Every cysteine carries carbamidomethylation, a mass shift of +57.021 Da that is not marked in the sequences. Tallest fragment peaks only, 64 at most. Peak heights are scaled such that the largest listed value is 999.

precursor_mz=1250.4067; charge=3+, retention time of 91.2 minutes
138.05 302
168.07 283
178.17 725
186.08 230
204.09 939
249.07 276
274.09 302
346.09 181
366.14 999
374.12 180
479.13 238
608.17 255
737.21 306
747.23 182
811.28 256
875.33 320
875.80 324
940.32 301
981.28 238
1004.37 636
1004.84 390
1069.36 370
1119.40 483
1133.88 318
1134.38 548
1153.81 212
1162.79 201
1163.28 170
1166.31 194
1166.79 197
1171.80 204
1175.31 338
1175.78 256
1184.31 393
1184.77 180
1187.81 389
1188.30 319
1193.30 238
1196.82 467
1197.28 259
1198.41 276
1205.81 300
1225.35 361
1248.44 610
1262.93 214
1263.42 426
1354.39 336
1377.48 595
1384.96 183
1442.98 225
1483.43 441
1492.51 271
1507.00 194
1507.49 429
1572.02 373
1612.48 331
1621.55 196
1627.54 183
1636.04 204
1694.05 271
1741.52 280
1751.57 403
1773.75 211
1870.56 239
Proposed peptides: {"KEEEDDEEDEEDEEEEEEEEDEDEEEDDDD": "very high"}
Formula: C141H197N31O89; Monoisotopic mass: 3748.1842 Da; Precursor mass error: +3.7 ppm; Explained intensity: 54%; Cleavages seen: 19 of 29; From protein: High mobility group protein B1 (Hmgb1, P63158); Location: 185-214; Observed mass: 3748.198 Da; Specificity: one end was not made by the enzyme
Labelled peaks: 249.07 -> y2, 346.09 -> y3-H2O, 374.12 -> internal EED, 479.13 -> y4, 608.17 -> y5, 737.21 -> y6, 811.28 -> b13 2+, 875.33 -> b7, 875.80 -> b14 2+, 940.32 -> b15 2+, 981.28 -> y8, 1004.37 -> b8, 1004.84 -> b16 2+, 1069.36 -> b17 2+, 1119.40 -> b9, 1133.88 -> b18 2+, 1134.38 -> b18 2+ isotope, 1198.41 -> b19 2+, 1225.35 -> y10, 1248.44 -> b10, 1262.93 -> b20 2+, 1263.42 -> b20 2+ isotope, 1354.39 -> y11, 1377.48 -> b11, 1384.96 -> b22 2+, 1483.43 -> y12, 1492.51 -> b12, 1507.00 -> b24 2+, 1507.49 -> b24 2+ isotope, 1612.48 -> y13, 1621.55 -> b13, 1627.54 -> b26-NH3 2+, 1636.04 -> b26 2+, 1741.52 -> y14, 1870.56 -> y15

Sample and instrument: For digestion, trypsin was used. How were the spectra acquired? On Orbitrap Fusion Lumos, using HCD.